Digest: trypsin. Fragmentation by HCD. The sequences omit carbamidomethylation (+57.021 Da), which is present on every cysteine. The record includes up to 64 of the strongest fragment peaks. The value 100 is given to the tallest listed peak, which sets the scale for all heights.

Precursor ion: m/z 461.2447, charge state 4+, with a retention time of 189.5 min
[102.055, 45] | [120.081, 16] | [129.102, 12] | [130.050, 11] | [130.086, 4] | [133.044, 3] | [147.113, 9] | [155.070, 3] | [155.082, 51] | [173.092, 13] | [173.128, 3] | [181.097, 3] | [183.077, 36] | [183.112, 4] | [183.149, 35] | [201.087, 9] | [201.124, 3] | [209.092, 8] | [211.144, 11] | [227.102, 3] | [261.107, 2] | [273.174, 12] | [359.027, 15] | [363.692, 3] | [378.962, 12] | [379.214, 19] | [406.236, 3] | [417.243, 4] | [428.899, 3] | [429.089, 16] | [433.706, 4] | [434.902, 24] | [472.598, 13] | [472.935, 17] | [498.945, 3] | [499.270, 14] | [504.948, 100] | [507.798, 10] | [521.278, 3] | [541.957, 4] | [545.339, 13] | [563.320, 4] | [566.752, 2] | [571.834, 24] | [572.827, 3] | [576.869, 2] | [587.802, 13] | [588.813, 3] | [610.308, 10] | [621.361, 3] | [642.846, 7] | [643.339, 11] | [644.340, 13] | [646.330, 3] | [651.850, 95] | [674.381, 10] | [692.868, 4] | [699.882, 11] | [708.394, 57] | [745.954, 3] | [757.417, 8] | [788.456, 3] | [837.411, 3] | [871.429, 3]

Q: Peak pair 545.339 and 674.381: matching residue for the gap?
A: The observed gap, 129.042, agrees with the residue mass of glutamate (E), 129.043.

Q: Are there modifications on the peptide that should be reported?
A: Modifications to report: none.

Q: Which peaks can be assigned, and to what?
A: {"y1 +K": 147.113, "y4 +IRE": 545.339, "y4^2": 273.174, "y5 +E": 674.381, "y9^2": 571.834, "y10^2 +C": 651.850, "y10^3": 434.902, "y11^2 +L": 708.394, "y11^3": 472.598, "y12^3 +P": 504.948, "y12^4": 378.962, "b2 +EA": 201.087, "y1-H2O": 129.102, "y1-NH3": 130.086, "y9-NH3^2": 563.320, "y10-H2O^2": 642.846, "y10-NH3^2": 643.339, "y11-NH3^2": 699.882, "b2-H2O": 183.077, "a1": 102.055, "a2": 173.092, "internal PL-CO": 183.149, "internal EP-H2O": 209.092, "internal PL": 211.144, "internal EP": 227.102, "immonium C(cam)": 133.044, "y12^4+i": 379.214, "y11^3+i": 472.935}

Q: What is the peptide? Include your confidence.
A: EAEPLCQRALEIREK
Est. probability: 0.99